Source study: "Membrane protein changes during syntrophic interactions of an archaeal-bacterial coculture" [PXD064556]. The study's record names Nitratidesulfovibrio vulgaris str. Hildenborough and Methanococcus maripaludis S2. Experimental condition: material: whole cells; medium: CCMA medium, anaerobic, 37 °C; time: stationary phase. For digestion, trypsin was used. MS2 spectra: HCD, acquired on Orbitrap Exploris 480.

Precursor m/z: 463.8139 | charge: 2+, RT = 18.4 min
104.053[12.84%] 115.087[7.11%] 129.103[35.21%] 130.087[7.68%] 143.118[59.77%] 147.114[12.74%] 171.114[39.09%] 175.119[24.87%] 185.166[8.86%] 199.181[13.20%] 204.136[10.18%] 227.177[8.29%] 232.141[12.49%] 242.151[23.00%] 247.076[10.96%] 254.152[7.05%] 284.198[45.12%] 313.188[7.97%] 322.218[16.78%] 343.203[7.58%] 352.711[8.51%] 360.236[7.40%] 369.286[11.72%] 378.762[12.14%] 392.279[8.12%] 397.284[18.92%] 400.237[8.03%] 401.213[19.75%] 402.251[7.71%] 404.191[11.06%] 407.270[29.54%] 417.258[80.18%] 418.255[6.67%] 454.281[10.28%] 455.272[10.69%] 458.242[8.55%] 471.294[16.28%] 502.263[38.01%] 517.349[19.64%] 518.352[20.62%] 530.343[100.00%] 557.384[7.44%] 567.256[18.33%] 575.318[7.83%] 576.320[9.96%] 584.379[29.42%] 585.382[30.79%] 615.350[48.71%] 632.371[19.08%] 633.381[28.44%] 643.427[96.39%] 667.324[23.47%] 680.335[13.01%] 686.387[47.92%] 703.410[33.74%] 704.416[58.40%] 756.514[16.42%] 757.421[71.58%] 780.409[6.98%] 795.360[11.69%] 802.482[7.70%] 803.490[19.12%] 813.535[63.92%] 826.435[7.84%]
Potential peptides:
1. IGILIGGKR [confident, 99%]
Modified residues: none; Formula: C42H79N13O10; Calculated monoisotopic mass: 925.6073 Da; Share of listed intensity explained: 43%; Bonds covered: 7 of 8; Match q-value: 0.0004; Species: Methanococcus maripaludis; Neutral mass: 925.613 Da
Ion assignments: a2 = 143.118, b2 = 171.114, y1 = 175.119, internal IL-CO = 199.181, internal IL = 227.177, b3 = 284.198, y6^2 = 322.218, y3 = 360.236, a4 = 369.286, y7^2 = 378.762, b4 = 397.284, y4-NH3 = 400.237, y8^2 = 407.270, y4 = 417.258, y5 = 530.343, y6 = 643.427, y7 = 756.514, y8 = 813.535
Apparently also in the isolation window: KATVALVADTLRK, charge 3, m/z 462.62; its peaks: y1 = 147.114, b5 = 471.294, y4 = 517.349, b6 = 584.379, y5 = 632.371, y6 = 703.410, y7 = 802.482